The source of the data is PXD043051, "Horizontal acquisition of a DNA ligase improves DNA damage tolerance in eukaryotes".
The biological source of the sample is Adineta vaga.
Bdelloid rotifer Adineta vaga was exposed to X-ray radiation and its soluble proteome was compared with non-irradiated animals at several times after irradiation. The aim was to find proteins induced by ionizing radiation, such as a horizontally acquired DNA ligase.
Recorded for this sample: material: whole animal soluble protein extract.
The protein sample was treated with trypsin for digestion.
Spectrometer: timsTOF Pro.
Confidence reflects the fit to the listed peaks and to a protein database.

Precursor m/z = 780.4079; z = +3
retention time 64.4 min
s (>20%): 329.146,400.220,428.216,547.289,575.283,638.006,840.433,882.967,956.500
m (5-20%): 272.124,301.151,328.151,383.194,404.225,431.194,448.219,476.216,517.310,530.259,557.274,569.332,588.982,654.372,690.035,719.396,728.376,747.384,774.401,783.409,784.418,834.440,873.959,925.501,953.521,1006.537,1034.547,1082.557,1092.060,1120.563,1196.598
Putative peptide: VGDGVFPTELKNEIGEHLQTR
How sure: 99%
Formula: C102H163N29O34; Precursor mass error: +4.3 ppm; Bonds covered: 16 of 20; Measured neutral mass: 2338.202 Da; Residues the ladder does not order: T8-E9, L10-K11, Q19-R21
Assignments:
882.97: y15^2
956.50: y16^2
400.22: a5
575.28: b6
329.15: b4
840.43: y7
428.22: b5
547.29: a6
1120.56: y20^2
953.52: y8
654.37: y5
774.40: prec-H2O^3
719.40: y12^2
1092.06: y19^2
1034.55: y18^2
834.44: y14^2
690.04: y18^3
1196.60: y10
301.15: a4
728.38: y19^3
747.38: y20^3
517.31: y4
873.96: y15-H2O^2
557.27: b6-H2O
404.23: y3
272.12: b3
569.33: internal PTELK
1082.56: y9
783.41: y6
328.15: internal PTE